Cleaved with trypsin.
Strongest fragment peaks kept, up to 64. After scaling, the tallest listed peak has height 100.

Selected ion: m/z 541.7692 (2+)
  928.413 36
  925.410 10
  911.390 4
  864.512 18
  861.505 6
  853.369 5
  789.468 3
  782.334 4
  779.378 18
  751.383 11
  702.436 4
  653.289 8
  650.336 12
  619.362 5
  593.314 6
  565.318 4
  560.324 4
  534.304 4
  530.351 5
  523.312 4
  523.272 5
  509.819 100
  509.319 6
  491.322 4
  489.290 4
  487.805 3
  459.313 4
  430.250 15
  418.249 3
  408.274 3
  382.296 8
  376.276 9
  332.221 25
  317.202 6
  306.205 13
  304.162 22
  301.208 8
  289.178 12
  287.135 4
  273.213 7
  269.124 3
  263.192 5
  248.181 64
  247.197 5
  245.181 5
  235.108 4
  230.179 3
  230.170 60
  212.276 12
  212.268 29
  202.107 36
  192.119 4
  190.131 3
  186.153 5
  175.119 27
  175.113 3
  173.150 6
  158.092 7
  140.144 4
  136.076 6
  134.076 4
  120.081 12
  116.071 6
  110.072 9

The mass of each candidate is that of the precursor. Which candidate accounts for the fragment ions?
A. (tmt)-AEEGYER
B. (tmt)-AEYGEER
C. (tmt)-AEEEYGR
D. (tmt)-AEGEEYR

B
For the b and y ions, the match counts are 7 for A, 9 for B, 5 for C and 5 for D.

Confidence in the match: 0.99
Fragment assignments: y1 (175.119), y2 (304.162), y5 (653.289), y6 (782.334), b1 (301.208), b2 (430.250), b3 (593.314), b4 (650.336), b5 (779.378), y1-NH3 (158.092), y2-NH3 (287.135), a1 (273.213), a3 (565.318), a5 (751.383), immonium Y (136.076), cleaved tag (230.170)